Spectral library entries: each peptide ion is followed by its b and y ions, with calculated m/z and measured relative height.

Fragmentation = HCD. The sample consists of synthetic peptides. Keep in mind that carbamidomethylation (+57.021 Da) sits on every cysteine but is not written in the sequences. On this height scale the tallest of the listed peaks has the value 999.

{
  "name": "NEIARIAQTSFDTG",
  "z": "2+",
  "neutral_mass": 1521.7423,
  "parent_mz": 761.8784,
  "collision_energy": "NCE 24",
  "peakList": [[177.087, 500, "y2"], [244.093, 509, "b2"], [292.114, 270, "y3"], [357.177, 280, "b3"], [428.214, 100, "b4"], [439.182, 150, "y4"], [448.751, 50, "b8^2+"], [499.275, 140, "b9^2+"], [526.214, 180, "y5"], [542.791, 120, "b10^2+"], [584.315, 220, "b5"], [616.325, 30, "b11^2+"], [627.262, 260, "y6"], [673.839, 480, "b12^2+"], [697.399, 320, "b6"], [724.362, 869, "b13^2+"], [755.321, 210, "y7"], [768.436, 789, "b7"], [826.358, 70, "y8"], [896.495, 999, "b8"], [997.543, 669, "b9"], [1084.575, 649, "b10"], [1095.543, 90, "y10"], [1166.580, 230, "y11"], [1231.643, 519, "b11"], [1279.664, 120, "y12"], [1346.670, 340, "b12"]]
}

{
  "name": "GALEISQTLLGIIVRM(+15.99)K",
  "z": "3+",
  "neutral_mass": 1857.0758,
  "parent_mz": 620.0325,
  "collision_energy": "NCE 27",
  "peakList": [[129.066, 30, "b2"], [242.150, 200, "b3"], [371.193, 220, "b4"], [416.757, 20, "y7^2+"], [450.249, 20, "y3"], [484.277, 60, "b5"], [529.841, 20, "y9^2+"], [580.365, 60, "y10^2+"], [644.394, 110, "y11^2+"], [662.402, 30, "y5"], [687.911, 829, "y12^2+"], [744.453, 999, "y13^2+"], [808.974, 829, "y14^2+"], [832.507, 60, "y7"], [865.516, 190, "y15^2+"], [945.591, 40, "y8"]]
}

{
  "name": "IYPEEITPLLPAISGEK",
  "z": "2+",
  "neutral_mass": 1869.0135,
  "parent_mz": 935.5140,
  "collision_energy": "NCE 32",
  "peakList": [[147.113, 20, "y1"], [277.155, 60, "b2"], [333.177, 30, "y3"], [420.209, 130, "y4"], [512.805, 20, "y10^2+"], [533.293, 70, "y5"], [632.293, 60, "b5"], [701.383, 749, "y7"], [745.377, 20, "b6"], [797.440, 60, "y15^2+"], [814.467, 150, "y8"], [878.972, 20, "y16^2+"], [927.551, 40, "y9"], [1024.604, 999, "y10"], [1125.651, 470, "y11"], [1238.735, 140, "y12"], [1367.778, 100, "y13"], [1496.821, 30, "y14"], [1593.873, 60, "y15"], [1594.873, 40, "b15"]]
}

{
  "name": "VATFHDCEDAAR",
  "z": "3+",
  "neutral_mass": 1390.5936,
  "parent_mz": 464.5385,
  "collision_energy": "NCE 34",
  "peakList": [[171.113, 170, "b2"], [175.119, 220, "y1"], [246.156, 50, "y2"], [317.193, 340, "y3"], [432.220, 150, "y4"], [487.193, 999, "y8^2+"], [560.727, 220, "y9^2+"], [611.251, 150, "y10^2+"], [646.770, 230, "y11^2+"], [721.293, 380, "y6"], [836.320, 889, "y7"], [973.379, 340, "y8"], [1120.448, 30, "y9"]]
}

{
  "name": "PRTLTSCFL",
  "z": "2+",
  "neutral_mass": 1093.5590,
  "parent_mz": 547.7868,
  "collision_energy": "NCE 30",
  "peakList": [[132.102, 210, "y1"], [279.170, 390, "y2"], [328.690, 30, "b6^2+"], [408.705, 150, "b7^2+"], [439.201, 70, "y3"], [482.239, 70, "b8^2+"], [569.341, 30, "b5"], [656.373, 380, "b6"], [816.403, 999, "b7"], [963.472, 370, "b8"]]
}

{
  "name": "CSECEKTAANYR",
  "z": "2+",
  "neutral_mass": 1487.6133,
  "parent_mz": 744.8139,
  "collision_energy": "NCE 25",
  "peakList": [[175.119, 210, "y1"], [248.070, 190, "b2"], [338.182, 130, "y2"], [377.113, 360, "b3"], [452.225, 170, "y3"], [523.262, 250, "y4"], [537.143, 180, "b4"], [556.761, 280, "y9^2+"], [594.299, 410, "y5"], [621.283, 360, "y10^2+"], [664.799, 360, "y11^2+"], [666.186, 310, "b5"], [695.347, 999, "y6"], [794.281, 130, "b6"], [823.442, 519, "y7"], [895.328, 110, "b7"], [952.485, 290, "y8"], [966.366, 90, "b8"], [1112.515, 350, "y9"], [1241.558, 100, "y10"]]
}

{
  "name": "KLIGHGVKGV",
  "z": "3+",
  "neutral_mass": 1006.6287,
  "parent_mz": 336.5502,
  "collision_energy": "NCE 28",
  "peakList": [[118.086, 333, "y1"], [175.108, 422, "y2"], [242.186, 67, "b2"], [275.179, 133, "b5^2+"], [298.679, 777, "y6^2+"], [303.203, 666, "y3"], [327.190, 910, "y7^2+"], [353.224, 89, "b7^2+"], [383.732, 822, "y8^2+"], [402.271, 111, "y4"], [412.292, 133, "b4"], [417.271, 222, "b8^2+"], [440.274, 644, "y9^2+"], [459.293, 666, "y5"], [549.351, 111, "b5"], [596.352, 222, "y6"], [653.373, 999, "y7"], [705.441, 155, "b7"], [766.457, 111, "y8"]]
}